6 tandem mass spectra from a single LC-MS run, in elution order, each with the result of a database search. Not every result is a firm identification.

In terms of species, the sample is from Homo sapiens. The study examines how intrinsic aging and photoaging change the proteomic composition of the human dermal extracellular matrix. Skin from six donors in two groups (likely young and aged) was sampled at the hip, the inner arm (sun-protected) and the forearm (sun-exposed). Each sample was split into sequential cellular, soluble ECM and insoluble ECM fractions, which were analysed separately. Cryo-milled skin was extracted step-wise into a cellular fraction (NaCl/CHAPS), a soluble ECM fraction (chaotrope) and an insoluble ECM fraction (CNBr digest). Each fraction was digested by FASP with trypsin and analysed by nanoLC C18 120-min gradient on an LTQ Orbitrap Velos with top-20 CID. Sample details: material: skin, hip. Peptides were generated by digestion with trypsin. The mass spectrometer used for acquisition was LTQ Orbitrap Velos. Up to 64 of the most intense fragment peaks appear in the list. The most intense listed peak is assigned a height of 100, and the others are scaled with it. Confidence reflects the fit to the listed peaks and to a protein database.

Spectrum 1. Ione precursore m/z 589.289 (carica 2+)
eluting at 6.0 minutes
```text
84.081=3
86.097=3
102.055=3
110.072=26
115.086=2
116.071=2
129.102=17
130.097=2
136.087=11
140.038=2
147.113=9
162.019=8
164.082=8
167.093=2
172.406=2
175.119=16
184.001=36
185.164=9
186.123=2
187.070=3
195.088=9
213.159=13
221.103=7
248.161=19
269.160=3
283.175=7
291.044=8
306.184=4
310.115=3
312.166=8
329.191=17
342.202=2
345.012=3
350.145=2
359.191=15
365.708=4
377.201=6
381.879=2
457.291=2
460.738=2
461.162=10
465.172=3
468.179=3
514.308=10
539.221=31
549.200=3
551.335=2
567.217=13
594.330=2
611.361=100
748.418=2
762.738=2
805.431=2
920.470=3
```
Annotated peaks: {"y1": 175.119, "y3": 329.191, "y4": 457.291, "y5": 514.308, "y6": 611.361, "y6++": 306.184, "y7": 748.418, "y8": 805.431, "y9": 920.470, "y9++": 460.738, "b6": 567.217, "y3-NH3": 312.166, "y6-NH3": 594.330, "b6-H2O": 549.200, "a6": 539.221, "GH-CO internal": 167.093, "GK internal": 186.123, "GE internal": 187.070, "GH internal": 195.088, "PGK internal": 283.175, "DGH internal": 310.115, "immonium K-NH3": 84.081, "immonium E": 102.055, "immonium H": 110.072}
Best candidate: AGEDGHPGKPGR [firm]
Mods: none; Formula: C48H76N18O17; Calculated monoisotopic mass: 1176.5636 Da; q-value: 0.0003; Protein: Collagen alpha-2(I) chain (COL1A2, P08123); Location: 141-152; Residues the ladder does not order: A1-E3, P10-G11

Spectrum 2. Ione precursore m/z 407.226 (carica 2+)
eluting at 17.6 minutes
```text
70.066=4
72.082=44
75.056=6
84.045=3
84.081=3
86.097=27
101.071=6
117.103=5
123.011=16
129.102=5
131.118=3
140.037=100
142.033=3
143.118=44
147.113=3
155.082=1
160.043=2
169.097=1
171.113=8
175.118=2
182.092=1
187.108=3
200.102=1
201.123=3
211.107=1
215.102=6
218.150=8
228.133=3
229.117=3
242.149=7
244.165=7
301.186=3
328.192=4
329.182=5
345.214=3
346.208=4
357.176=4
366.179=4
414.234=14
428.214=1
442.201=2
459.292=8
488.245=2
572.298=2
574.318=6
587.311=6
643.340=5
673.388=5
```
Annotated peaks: {"y1": 147.113, "y2": 244.165, "y3": 301.186, "y4": 414.234, "y6": 572.298, "y7": 643.340, "b2": 171.113, "b3": 242.149, "y1-H2O": 129.102, "a2": 143.118, "immonium P": 70.066, "immonium K-NH3": 84.081, "immonium L/I": 86.097}
Best candidate: GIAGTP[Oxidation]GPK [good]
Mods: oxidation on P6; Formula: C35H60N10O12; Calculated monoisotopic mass: 812.4392 Da; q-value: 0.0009; Protein: Collagen alpha-2(V) chain (COL5A2, P05997); Location: 768-776; Residues the ladder does not order: G1-I2, G4-T5

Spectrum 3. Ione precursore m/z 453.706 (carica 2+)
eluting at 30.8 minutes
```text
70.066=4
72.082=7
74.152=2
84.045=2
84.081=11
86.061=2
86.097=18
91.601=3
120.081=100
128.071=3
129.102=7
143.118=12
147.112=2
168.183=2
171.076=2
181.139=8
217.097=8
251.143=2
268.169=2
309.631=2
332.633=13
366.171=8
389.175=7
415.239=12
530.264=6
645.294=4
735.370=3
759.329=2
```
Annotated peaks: {"y1": 181.139, "y2": 268.169, "y3": 415.239, "y4": 530.264, "y5": 645.294, "y6": 759.329, "y2-NH3": 251.143, "immonium F": 120.081}
Best candidate: FNDDFSR[Label:13C(6)] [firm]
Mods: a heavy SILAC label on R7; Formula: C33[13C]6H53N11O14; Calculated monoisotopic mass: 905.3975 Da; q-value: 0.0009; Protein: Beta-galactosidase (lacZ, P00722); Location: 232-238; Residues the ladder does not order: none

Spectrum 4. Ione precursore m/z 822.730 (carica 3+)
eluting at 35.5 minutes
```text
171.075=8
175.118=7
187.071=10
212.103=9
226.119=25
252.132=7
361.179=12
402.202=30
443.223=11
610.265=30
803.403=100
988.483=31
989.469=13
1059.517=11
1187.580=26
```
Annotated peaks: {"y1": 175.118, "y8": 989.469}
Best candidate: ETGRALQTFGAC[Carbamidomethyl]KGNGESLWQR [speculative]; else DGALTLDSSKELSVSESQ[Deamidated]KGEER [speculative]

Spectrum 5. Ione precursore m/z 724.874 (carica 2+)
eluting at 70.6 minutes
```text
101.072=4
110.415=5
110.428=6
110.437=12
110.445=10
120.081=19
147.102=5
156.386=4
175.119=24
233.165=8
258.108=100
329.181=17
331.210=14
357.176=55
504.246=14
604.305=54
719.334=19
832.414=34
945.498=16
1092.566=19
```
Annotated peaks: {"y1": 175.119, "y3": 331.210, "y6": 604.305, "y7": 719.334, "y8": 832.414, "y9": 945.498, "y10": 1092.566, "b2": 258.108, "b3": 357.176, "b4": 504.246, "a3": 329.181, "immonium F": 120.081}
Best candidate: [Carbamyl]-DVVFLLDGSEGVR [good]
Mods: carbamylation on the N-terminus; Formula: C63H101N17O22; Calculated monoisotopic mass: 1447.7307 Da; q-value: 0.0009; Protein: Collagen alpha-3(VI) chain (COL6A3, P12111); Location: 1029-1041; Residues the ladder does not order: D1-V2, G8-E10, G11-V12

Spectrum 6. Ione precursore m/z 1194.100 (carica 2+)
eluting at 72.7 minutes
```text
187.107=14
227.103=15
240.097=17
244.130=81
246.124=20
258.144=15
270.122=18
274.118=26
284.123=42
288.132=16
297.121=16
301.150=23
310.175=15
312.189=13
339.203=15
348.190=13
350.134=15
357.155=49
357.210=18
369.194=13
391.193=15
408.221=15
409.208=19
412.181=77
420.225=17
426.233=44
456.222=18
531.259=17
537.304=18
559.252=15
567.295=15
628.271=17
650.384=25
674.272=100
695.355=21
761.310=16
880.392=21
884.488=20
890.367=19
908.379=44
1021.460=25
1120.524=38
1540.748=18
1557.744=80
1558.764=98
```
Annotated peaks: {"y2": 310.175, "y4": 537.304, "y5": 650.384, "y7": 884.488, "y13": 1557.744, "b2": 187.107, "b3": 244.130, "b4": 357.210, "y3-H2O": 420.225, "y13-NH3": 1540.748, "b4-H2O": 339.203, "b5-H2O": 426.233, "GLS internal": 258.144, "PEG internal": 284.123, "SFI internal": 348.190, "FDS internal": 350.134, "VQY internal": 391.193, "PEGQ internal": 412.181, "PEGQF internal": 559.252, "PEGQFD internal": 674.272}
Best candidate: SVGLSWTVPEGQFDSFIVQYK [good]
Mods: none; Formula: C112H163N25O33; Calculated monoisotopic mass: 2386.1845 Da; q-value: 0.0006; Protein: Tenascin-X (TNXB, P22105); Location: 1489-1509; Residues the ladder does not order: S1-V2, S5-V8, P9-D14, S15-F16, V18-Q19, Y20-K21